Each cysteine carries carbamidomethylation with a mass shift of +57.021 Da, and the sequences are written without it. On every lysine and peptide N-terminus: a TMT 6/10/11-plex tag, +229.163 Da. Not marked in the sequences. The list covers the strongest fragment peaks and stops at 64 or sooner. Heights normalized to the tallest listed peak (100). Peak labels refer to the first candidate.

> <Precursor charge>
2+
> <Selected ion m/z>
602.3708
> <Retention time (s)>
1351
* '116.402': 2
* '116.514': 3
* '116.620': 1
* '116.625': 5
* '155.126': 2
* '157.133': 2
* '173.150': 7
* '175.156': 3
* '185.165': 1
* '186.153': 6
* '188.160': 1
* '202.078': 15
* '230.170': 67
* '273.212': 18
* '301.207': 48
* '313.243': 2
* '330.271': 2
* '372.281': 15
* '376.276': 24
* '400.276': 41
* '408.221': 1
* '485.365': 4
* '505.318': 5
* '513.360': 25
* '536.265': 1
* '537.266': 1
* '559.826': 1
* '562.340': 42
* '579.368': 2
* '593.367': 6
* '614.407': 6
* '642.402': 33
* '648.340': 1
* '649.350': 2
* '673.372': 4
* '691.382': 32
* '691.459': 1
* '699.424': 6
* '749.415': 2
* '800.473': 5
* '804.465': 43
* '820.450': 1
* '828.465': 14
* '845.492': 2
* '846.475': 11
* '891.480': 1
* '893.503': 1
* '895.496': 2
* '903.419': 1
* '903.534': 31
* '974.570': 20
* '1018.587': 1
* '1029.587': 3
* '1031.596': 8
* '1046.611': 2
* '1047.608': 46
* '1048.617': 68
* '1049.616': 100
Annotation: whole tag at 230.17 | a1 at 273.21 | b1 at 301.21 | a2 at 372.28 | y1 at 376.28 | b2 at 400.28 | a3 at 485.37 | y2 at 505.32 | b3 at 513.36 | y3 at 562.34 | p-18^2+ at 593.37 | a4 at 614.41 | b4 at 642.40 | y4-18 at 673.37 | y4 at 691.38 | b5 at 699.42 | a6 at 800.47 | y5 at 804.47 | b6 at 828.47 | y6 at 903.53
Proposed sequence: AVLEGEK (confidence 0.98)
Mods: only the fixed ones | Chemical formula: C48[13C]8H96N10[15N]2O16 | Calculated mass: 1202.7276 Da | Explained intensity: 59% | Measured neutral mass: 1202.727 Da | Cleavage: one end was not made by the enzyme

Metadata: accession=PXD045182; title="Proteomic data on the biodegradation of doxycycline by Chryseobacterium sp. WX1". Organism: Chryseobacterium sp. P567. The sample: strain: WX1; material: cells; time: 24 h; medium: doxycycline degradation medium. Protein digestion was performed with trypsin. The peptide ions were fragmented by HCD; the mass spectrometer was Orbitrap Exploris 480.